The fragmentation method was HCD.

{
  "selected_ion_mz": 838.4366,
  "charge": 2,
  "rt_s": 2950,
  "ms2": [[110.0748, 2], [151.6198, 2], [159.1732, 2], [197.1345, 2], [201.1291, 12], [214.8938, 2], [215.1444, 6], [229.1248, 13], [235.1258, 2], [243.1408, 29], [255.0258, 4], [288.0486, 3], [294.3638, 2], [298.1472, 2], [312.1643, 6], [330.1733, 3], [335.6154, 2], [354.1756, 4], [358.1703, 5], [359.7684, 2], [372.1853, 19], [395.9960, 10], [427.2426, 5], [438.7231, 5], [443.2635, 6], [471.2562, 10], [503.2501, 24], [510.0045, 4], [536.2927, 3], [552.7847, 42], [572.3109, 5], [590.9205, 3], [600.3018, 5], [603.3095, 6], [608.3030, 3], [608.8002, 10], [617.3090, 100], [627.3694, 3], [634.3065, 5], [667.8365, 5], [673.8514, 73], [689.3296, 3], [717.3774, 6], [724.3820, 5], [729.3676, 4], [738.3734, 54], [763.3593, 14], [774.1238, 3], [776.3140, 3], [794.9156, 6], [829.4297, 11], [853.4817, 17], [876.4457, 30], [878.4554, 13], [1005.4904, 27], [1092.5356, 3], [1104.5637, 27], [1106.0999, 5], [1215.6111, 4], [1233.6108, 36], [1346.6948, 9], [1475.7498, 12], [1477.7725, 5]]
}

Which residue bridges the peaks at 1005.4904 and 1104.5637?
The match is valine (V): gap 99.0733, residue mass 99.0684.

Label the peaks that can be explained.
876.4457	y6
1005.4904	y7
503.2501	y7^2
1104.5637	y8
552.7847	y8^2
1233.6108	y9
617.3090	y9^2
1346.6948	y10
673.8514	y10^2
1475.7498	y11
738.3734	y11^2
1215.6111	y9-18
608.3030	y9-18^2
608.8002	y9-17^2
729.3676	y11-18^2
829.4297	parent-18^2

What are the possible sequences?
LSEIEVQ(deam)LHHWQR
Probability: 0.95